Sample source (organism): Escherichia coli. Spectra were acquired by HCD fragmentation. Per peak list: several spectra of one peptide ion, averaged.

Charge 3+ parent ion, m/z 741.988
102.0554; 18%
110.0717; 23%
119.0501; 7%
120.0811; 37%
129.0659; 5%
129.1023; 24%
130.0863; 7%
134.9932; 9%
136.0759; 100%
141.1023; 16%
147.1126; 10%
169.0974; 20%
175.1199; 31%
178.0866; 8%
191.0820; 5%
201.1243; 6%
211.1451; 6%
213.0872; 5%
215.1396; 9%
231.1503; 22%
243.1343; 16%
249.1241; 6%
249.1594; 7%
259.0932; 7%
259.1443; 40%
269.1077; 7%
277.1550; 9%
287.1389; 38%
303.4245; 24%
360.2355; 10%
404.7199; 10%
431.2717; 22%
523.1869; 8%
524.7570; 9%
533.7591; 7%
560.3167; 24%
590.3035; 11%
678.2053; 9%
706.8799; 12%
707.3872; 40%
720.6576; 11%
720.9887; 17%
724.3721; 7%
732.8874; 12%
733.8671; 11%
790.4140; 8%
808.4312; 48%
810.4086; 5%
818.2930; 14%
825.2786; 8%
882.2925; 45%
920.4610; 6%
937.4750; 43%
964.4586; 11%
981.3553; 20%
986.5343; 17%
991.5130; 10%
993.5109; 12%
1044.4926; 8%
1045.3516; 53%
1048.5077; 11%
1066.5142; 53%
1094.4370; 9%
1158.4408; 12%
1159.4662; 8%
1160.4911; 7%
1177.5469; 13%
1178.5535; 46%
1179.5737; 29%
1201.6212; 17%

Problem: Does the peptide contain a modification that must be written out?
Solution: Affirmative: oxidation on M3 and oxidation on M4.

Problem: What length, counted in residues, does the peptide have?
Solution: 18 residues in total.

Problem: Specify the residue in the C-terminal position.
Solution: The residue is arginine (R).

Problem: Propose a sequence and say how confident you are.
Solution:
* HMM(ox)M(ox)DFGYLEETFEAGKR, probable, 85%
* HM(ox)MM(ox)DFGYLEETFEAGKR, outside chance, 5%
* HM(ox)M(ox)MDFGYLEETFEAGKR, outside chance, 5%
Too few site-determining ions to place the modification firmly.

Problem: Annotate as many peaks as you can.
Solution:
immonium E	102.0554
immonium H	110.0717
immonium F	120.0811
int AG	129.0659
immonium Y	136.0759
y(1)	175.1199
int LE-CO	215.1396
int LE	243.1343
int TF	249.1241
int YL-CO	249.1594
int EE	259.0932
b(2)	269.1077
int YL	277.1550
y(3)	360.2355
y(7) 2+	404.7199
y(4)	431.2717
b(8) 2+	523.1869
y(9)-H2O 2+	524.7570
y(9) 2+	533.7591
y(5)	560.3167
y(10) 2+	590.3035
b(5)	678.2053
y(6)	707.3872
parent-CH4SO 3+	720.6576
parent-CH4SO 3+ isotope	720.9887
y(7)-H2O	790.4140
y(7)	808.4312
b(7)-CH4SO	818.2930
b(6)	825.2786
b(7)	882.2925
y(8)-NH3	920.4610
y(8)	937.4750
b(8)-CH4SO	981.3553
b(8)	1045.3516
y(9)-H2O	1048.5077
y(9)	1066.5142
b(9)-CH4SO	1094.4370
b(9)	1158.4408

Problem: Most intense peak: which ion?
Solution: You are looking at immonium Y at m/z 136.0759, which corresponds to the immonium ion of tyrosine.

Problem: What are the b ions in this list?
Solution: b2, b5, b6, b7, b8 and b9.

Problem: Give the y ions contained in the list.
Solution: y1, y3, y4, y5, y6, y7, y8, y9 and y10.

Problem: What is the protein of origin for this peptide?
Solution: Succinate dehydrogenase cytochrome b556 subunit (sdhC, P69054), residues 91 to 108.